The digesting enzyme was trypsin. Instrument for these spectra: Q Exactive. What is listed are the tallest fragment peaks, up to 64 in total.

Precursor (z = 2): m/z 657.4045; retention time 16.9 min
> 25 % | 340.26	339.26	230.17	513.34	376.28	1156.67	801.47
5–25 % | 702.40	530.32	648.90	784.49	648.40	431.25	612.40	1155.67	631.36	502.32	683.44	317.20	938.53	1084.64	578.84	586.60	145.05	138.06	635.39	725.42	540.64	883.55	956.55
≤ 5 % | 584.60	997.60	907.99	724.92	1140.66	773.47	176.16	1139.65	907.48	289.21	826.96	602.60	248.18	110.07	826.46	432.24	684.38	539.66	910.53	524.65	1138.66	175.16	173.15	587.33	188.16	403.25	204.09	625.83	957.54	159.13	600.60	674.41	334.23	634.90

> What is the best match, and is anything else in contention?
1. (+229.16)-SNVTAVHK(+229.16) [high]

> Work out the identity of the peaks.
imm H = 110.07; cleaved tag = 230.17; a1+ = 289.21; b1+ = 317.20; y1+ = 376.28; a2+ = 403.25; b2+ = 431.25; a3+ = 502.32; y2+ = 513.34; b3+ = 530.32; y3+ = 612.40; b4+ = 631.36; prec-H2O++ = 648.40; prec-NH3++ = 648.90; a5+ = 674.41; y4+ = 683.44; b5-H2O+ = 684.38; b5+ = 702.40; a6+ = 773.47; y5+ = 784.49; b6+ = 801.47; y6+ = 883.55; a7+ = 910.53; b7+ = 938.53; y7+ = 997.60

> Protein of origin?
Isocitrate dehydrogenase [NAD] subunit alpha, mitochondrial (Idh3a, Q9D6R2), residues 193 to 200.

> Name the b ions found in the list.
b1, b2, b3, b4, b5, b6 and b7.